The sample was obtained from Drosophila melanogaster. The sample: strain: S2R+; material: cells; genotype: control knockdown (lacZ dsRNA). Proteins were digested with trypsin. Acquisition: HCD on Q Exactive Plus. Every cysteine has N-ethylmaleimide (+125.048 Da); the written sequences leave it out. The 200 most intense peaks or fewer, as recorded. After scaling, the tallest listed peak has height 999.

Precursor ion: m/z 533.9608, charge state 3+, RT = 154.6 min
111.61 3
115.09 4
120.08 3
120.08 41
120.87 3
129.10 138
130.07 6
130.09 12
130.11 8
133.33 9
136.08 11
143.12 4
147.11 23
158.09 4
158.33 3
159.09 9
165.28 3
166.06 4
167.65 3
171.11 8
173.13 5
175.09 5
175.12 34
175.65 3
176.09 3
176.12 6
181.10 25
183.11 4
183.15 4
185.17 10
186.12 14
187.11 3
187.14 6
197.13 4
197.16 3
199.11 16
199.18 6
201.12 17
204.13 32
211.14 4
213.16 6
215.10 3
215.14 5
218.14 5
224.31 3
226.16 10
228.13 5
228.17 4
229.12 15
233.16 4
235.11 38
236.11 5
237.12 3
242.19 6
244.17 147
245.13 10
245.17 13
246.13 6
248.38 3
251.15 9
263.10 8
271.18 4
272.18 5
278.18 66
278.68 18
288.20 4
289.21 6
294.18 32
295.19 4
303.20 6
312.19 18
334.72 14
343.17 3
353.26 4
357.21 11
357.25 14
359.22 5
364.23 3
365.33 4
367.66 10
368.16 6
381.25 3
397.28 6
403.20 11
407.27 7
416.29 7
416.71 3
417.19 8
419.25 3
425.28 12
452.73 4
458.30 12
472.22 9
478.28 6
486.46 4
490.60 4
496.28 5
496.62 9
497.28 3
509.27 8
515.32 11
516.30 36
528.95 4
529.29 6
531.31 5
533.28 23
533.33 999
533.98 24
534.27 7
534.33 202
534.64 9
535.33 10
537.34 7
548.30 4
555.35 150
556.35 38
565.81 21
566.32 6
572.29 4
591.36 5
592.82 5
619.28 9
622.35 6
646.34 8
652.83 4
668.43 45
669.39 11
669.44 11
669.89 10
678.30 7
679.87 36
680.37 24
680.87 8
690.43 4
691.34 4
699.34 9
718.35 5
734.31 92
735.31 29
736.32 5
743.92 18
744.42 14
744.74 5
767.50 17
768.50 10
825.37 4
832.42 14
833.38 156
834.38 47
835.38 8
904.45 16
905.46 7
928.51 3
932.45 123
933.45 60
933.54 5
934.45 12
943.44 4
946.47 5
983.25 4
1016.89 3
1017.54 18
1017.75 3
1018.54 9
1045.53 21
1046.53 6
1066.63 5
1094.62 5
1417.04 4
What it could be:
#1 DFERADVVLPTIPK (high)
Modifications: none
Chemical formula: C73H118N18O22
Calculated monoisotopic mass: 1598.8668 Da
Mass error: -3.9 ppm
Protein match: Coatomer subunit beta' (beta'COP, O62621)
Location: 604-617
Protein's organism: Drosophila melanogaster
Observed mass: 1598.861 Da
Annotation:
147.11	y1+
244.17	y2+
357.25	y3+
458.30	y4+
555.35	y5+
278.18	y5++
668.43	y6+
334.72	y6++
767.50	y7+
669.39	y12++
263.10	b2+
619.28	b5+
734.31	b6+
367.66	b6++
833.38	b7+
417.19	b7++
932.45	b8+
1045.53	b9+
129.10	y1-H2O+
130.09	y1-NH3+
226.16	y2-H2O+
537.34	y5-H2O+
425.28	y8-NH3++
235.11	a2+
904.45	a8+
1017.54	a9+
171.11	internal PT-CO
181.10	internal PT-H2O
183.15	internal LP-CO
185.17	internal VL-CO
187.11	internal DV-CO
187.14	internal TI-CO
197.13	internal TI-H2O
199.11	internal PT
211.14	internal LP
213.16	internal VL
215.10	internal DV
215.14	internal TI
294.18	internal LPT-H2O
312.19	internal LPT
343.17	internal RAD
472.22	internal ERAD
120.08	imm(F)
130.11	y1-H2O+ isotope
236.11	a2+ isotope
245.17	y2+ isotope
278.68	y5++ isotope
295.19	internal LPT-H2O isotope
368.16	b6++ isotope
556.35	y5+ isotope
669.44	y6+ isotope
669.89	y12++ isotope
735.31	b6+ isotope
736.32	b6+ 2nd isotope
768.50	y7+ isotope
834.38	b7+ isotope
835.38	b7+ 2nd isotope
905.46	a8+ isotope
933.45	b8+ isotope
934.45	b8+ 2nd isotope
1018.54	a9+ isotope
1046.53	b9+ isotope